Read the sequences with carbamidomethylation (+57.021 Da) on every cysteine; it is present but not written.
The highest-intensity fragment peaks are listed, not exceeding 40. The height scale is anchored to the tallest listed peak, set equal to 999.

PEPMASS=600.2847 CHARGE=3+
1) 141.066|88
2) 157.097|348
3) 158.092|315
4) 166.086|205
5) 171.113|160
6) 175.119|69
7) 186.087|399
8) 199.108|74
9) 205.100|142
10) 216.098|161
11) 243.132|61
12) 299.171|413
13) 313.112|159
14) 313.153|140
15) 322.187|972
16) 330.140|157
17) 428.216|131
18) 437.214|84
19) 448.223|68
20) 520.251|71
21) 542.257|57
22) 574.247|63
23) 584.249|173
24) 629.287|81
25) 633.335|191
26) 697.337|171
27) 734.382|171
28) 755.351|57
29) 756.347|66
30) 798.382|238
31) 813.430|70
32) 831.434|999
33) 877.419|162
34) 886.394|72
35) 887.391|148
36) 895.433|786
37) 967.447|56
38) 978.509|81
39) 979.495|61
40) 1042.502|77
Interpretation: NALENSQFPTIM(ox)DFR
ID confidence: firm, 99%
PTMs: oxidation on M12
Elemental formula: C78H119N21O26S
Calculated monoisotopic mass: 1797.8356 Da
Bond coverage: 13 of 14
Order taken from the database: N1-A2
Fragment matches: y7-64 at 831.43, y2 at 322.19, y7 at 895.43, b3 at 299.17, b2 at 186.09, a2 at 158.09, y6 at 798.38, y5-64 at 633.34, y4 at 584.25, y6-64 at 734.38, y5 at 697.34, y7-18 at 877.42, int(SQ) at 216.10, int(PT-28) at 171.11, int(NSQ) at 330.14, b8-17 at 887.39, b4 at 428.22, y3 at 437.21, y8-64 at 978.51, b6 at 629.29, y8 at 1042.50, int(PT) at 199.11, y4-64 at 520.25, y1 at 175.12, y7^2 at 448.22, int(LE) at 243.13, b5 at 542.26

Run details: Peptides were produced with trypsin as the protease. Data acquired on Q Exactive Plus.